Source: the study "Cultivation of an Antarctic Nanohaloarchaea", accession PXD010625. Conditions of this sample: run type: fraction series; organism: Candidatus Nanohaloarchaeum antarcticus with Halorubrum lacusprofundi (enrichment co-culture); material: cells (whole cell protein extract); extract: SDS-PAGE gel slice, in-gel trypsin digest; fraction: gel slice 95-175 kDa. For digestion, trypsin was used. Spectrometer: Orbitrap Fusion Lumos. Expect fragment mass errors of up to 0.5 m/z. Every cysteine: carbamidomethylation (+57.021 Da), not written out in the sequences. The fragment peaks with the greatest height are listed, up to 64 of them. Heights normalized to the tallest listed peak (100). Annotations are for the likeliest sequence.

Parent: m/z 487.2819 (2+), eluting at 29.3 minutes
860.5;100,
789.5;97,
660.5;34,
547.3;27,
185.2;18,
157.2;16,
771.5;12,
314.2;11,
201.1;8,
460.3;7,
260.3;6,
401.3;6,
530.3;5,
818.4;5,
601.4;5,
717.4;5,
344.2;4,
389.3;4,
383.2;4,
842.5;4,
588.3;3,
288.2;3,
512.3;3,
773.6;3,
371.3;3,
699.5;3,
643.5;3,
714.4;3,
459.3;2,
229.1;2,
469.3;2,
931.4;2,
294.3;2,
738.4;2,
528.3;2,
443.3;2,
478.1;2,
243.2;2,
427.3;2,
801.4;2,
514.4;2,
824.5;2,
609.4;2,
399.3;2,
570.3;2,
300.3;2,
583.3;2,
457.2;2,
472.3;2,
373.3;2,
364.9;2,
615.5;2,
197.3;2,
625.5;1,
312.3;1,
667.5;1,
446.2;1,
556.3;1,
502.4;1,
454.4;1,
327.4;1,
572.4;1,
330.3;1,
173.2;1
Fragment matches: 260.3: y2 +LK | 389.3: y3 +E | 460.3: y4 +A | 547.3: y5 +S | 660.5: y6 +L | 789.5: y7 +E | 860.5: y8 +A | 185.2: b2 +IA | 314.2: b3 +E | 714.4: b7 | 371.3: y3-H2O | 443.3: y4-NH3 | 530.3: y5-NH3 | 643.5: y6-NH3 | 771.5: y7-H2O | 842.5: y8-H2O | 157.2: a2
Peptide call: IAELSAELK (almost certain, 99%)
Modifications: none; Explained intensity: 75%; Cleavages seen: 7 of 8; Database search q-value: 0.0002; Precursor neutral mass: 972.549 Da